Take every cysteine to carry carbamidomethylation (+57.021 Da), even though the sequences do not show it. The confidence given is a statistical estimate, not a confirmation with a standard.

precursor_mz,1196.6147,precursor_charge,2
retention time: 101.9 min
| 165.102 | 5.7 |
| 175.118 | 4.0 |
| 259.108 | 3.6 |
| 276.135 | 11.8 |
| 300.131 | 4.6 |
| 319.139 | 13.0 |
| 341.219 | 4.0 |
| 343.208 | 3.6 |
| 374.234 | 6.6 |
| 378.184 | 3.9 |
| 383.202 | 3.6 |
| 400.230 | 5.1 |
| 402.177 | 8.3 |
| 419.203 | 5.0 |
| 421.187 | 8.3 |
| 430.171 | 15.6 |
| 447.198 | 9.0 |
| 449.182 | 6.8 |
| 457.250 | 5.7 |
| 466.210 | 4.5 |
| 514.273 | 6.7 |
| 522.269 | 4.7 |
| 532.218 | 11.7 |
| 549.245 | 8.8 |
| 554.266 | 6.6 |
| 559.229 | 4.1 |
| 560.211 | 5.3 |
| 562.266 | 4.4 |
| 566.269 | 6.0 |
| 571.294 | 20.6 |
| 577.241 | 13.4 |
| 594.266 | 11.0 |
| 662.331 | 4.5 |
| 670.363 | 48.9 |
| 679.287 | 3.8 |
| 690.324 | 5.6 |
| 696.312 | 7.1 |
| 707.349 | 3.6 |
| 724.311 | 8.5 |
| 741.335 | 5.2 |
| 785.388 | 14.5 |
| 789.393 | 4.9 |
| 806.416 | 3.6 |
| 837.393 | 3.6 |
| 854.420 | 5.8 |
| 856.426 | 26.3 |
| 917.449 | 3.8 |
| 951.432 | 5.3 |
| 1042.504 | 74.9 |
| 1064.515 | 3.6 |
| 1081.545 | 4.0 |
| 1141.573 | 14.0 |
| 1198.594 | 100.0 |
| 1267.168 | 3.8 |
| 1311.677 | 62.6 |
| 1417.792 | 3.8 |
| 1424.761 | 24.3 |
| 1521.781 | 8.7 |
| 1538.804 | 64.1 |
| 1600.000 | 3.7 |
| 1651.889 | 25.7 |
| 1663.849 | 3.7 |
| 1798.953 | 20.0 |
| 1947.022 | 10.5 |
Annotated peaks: y1 (175.118), b2-NH3 (259.108), b2 (276.135), internal-QGN (300.131), internal-GNF (319.139), internal-INL (341.219), y3 (343.208), y4-NH3 (383.202), y4 (400.230), a4 (419.203), b4-NH3 (430.171), b4 (447.198), y5 (457.250), internal-GNFF (466.210), y6 (514.273), internal-NFFI (522.269), y7-NH3 (554.266), a5 (566.269), y7 (571.294), b5-NH3 (577.241), b5 (594.266), y8 (670.363), b6-NH3 (724.311), b6 (741.335), y9 (785.388), b7-NH3 (837.393), b7 (854.420), y10 (856.426), b8-NH3 (951.432), y11 (1042.504), b9-NH3 (1064.515), b9 (1081.545), y12 (1141.573), y13 (1198.594), y14 (1311.677), y15 (1424.761), y16-NH3 (1521.781), y16 (1538.804), y17 (1651.889), y18 (1798.953)
Candidate: FQGNFFINLLGVWADVGGGGPAR (prob. 99%)
Molecular formula: C112H162N30O29 | Calculated mass: 2391.2124 Da | Precursor error: +1.0 ppm | Share of listed intensity explained: 83% | Cleavages seen: 19 of 22 | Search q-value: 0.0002 | Neutral mass: 2391.215 Da | Order not shown by the fragments: F1-Q2, G3-N4, P21-A22

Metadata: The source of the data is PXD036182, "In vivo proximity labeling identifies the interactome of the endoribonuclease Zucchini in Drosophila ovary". This sample is of Drosophila melanogaster origin. Sample conditions: material: ovary; extract: streptavidin-enriched biotinylated peptides. Proteins were digested with trypsin. How were the spectra acquired? On Orbitrap Eclipse, using HCD.